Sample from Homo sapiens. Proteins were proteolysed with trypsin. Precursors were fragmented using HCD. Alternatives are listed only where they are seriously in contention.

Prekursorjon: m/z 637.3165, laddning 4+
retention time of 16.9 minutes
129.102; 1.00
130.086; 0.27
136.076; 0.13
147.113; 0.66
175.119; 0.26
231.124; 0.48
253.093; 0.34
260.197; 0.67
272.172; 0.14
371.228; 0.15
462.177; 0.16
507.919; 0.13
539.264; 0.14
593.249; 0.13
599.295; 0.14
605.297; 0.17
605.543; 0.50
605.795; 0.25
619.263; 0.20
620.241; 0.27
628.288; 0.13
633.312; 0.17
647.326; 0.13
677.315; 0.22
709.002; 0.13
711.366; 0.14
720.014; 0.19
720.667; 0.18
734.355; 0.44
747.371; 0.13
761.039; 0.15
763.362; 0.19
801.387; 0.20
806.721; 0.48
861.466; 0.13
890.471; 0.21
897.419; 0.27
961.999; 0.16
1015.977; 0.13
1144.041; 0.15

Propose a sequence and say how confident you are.
* KHDNEGSGSKRPKVEYSEEELK	99%

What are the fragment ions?
y1-H2O 129.10 | y1-NH3 130.09 | immonium Y 136.08 | y1 147.11 | HD internal 253.09 | y2 260.20 | y3-H2O 371.23 | y21⁴⁺ 605.30 | y5 647.33 | b13²⁺ 711.37 | b19³⁺ 720.01 | y6 734.36 | y20³⁺ 761.04 | y21³⁺ 806.72 | y14²⁺ 861.47 | y7 897.42 | y17²⁺ 962.00 | b20²⁺ 1144.04